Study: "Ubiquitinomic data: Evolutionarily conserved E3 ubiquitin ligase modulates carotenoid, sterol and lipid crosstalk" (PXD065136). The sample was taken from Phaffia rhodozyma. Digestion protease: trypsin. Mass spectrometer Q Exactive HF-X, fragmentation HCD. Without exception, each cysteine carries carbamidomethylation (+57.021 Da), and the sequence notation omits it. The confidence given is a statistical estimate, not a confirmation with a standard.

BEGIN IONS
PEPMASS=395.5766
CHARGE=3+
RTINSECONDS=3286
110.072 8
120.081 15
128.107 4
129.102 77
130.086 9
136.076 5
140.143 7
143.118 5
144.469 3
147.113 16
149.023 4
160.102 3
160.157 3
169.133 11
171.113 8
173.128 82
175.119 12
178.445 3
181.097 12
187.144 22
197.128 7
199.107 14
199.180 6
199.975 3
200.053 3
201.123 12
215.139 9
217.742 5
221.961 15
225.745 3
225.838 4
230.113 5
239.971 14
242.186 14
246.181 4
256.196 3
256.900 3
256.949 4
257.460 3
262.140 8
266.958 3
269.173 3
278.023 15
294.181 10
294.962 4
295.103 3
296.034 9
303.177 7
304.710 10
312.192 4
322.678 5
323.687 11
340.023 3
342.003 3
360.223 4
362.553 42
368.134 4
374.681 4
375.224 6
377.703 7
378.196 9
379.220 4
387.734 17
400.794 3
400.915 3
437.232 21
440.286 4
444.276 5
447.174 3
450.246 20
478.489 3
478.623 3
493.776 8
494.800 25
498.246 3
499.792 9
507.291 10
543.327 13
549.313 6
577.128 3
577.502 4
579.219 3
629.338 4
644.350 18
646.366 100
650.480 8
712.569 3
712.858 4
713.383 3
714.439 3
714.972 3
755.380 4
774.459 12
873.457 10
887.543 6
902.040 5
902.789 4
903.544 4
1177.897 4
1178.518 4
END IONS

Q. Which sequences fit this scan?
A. VPTLKPVFQR (high, 99%)

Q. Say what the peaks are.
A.
175.119 y1
303.177 y2
450.246 y3
549.313 y4
646.366 y5
323.687 y5^2
774.459 y6
387.734 y6^2
887.543 y7
444.276 y7^2
494.800 y8^2
543.327 y9^2
362.553 y9^3
197.128 b2
629.338 y5-NH3
379.220 y6-NH3^2
169.133 a2
294.181 int. PTL-H2O
312.192 int. PTL
440.286 int. PTLK
120.081 imm F
Likely co-fragmented peptide: SLITQHFNVK (3+), giving y1 147.113, b2 201.123, y2 246.181, y3 360.223, y4 507.291, y5 644.350, y7 873.457